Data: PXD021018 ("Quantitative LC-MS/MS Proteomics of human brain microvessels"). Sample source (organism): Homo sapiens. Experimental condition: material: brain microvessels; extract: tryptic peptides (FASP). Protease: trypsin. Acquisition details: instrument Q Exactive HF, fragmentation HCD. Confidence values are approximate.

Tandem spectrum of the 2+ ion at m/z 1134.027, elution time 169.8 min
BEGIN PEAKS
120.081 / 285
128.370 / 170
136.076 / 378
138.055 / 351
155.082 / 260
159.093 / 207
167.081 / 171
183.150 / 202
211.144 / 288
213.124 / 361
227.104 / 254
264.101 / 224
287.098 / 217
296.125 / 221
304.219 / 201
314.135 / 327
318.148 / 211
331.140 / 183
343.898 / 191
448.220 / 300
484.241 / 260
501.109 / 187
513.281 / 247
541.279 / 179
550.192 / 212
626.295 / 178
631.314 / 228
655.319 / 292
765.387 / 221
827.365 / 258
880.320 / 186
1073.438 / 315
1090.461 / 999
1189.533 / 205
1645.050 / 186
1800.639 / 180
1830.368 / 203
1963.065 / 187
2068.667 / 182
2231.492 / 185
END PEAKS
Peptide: IGYNPDTVAFVPISGWNGDNM
Match probability: 90%
Mods: none; Calculated mass: 2266.0365 Da; Explained intensity: 49%; Observed mass: 2266.039 Da; Specificity: one end was not made by the enzyme
Ion assignments:
- y10, 1090.461
- immonium Y, 136.076
- internal PDT, 314.135
- y10-NH3, 1073.438
- b4, 448.220
- internal PISGWN, 655.319
- immonium F, 120.081
- internal PDTVA, 484.241
- y2, 264.101
- internal PDT-H2O, 296.125
- internal NGD, 287.098
- y5, 550.192
- immonium W, 159.093
- y11, 1189.533
- y8, 880.320
- internal SGW, 331.140
- internal PISGW, 541.279